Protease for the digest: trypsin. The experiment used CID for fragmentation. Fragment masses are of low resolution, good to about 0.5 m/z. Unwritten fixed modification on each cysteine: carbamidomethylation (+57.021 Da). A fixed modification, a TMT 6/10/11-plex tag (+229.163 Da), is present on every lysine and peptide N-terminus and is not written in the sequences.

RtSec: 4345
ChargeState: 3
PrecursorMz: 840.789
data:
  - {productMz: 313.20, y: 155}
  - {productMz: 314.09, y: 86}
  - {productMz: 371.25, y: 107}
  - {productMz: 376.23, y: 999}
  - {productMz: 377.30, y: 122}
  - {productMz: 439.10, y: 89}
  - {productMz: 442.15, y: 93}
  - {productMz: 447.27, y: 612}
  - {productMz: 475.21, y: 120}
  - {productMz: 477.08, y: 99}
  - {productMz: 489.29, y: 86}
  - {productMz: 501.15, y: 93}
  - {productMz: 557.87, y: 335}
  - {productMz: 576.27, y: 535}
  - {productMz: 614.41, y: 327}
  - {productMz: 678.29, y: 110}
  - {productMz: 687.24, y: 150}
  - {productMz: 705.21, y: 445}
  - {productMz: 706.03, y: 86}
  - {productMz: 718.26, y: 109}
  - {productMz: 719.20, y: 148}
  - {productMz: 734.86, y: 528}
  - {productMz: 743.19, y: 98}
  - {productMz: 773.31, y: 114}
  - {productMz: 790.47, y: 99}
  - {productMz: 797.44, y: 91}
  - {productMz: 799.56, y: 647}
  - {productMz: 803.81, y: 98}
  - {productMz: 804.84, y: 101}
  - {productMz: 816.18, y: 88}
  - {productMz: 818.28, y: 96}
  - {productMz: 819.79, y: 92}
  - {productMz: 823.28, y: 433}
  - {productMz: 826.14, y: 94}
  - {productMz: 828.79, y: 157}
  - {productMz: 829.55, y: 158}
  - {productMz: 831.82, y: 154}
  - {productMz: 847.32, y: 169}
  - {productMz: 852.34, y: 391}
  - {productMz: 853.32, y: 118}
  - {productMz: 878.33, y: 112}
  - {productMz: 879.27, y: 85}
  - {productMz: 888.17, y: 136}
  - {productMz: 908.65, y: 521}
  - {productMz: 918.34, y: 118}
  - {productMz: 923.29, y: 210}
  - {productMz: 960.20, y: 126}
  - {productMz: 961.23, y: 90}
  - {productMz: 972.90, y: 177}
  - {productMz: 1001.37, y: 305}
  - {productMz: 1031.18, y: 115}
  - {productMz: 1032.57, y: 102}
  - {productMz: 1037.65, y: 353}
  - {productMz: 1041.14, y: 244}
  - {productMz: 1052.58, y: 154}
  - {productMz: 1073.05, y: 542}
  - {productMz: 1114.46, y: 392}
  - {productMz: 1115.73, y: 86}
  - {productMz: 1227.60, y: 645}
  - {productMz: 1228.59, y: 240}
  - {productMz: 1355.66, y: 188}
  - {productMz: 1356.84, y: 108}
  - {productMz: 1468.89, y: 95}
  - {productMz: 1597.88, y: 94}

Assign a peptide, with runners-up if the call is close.
DLEDADLLIQLEAFEEAK
ID confidence: near certain, 99%

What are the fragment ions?
376.23: y1
447.27: y2
576.27: y3
705.21: y4
852.34: y5
923.29: y6
1052.58: y7
773.31: b5
1001.37: b7
1114.46: b8
557.87: b8^2
1227.60: b9
614.41: b9^2
1355.66: b10
678.29: b10^2
734.86: b11^2
1597.88: b12
799.56: b12^2
908.65: b14^2
972.90: b15^2
1037.65: b16^2
1073.05: b17^2
687.24: y4-H2O
790.47: b12-H2O^2
377.30: y1 isotope
706.03: y4 isotope
853.32: y5 isotope
1228.59: b9 isotope
1356.84: b10 isotope

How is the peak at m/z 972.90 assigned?
The signal at m/z 972.90 is annotated b15^2: the first 15 residues (DLEDADLLIQLEAFE), charge 2+.

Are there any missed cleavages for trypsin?
Missed cleavages: none.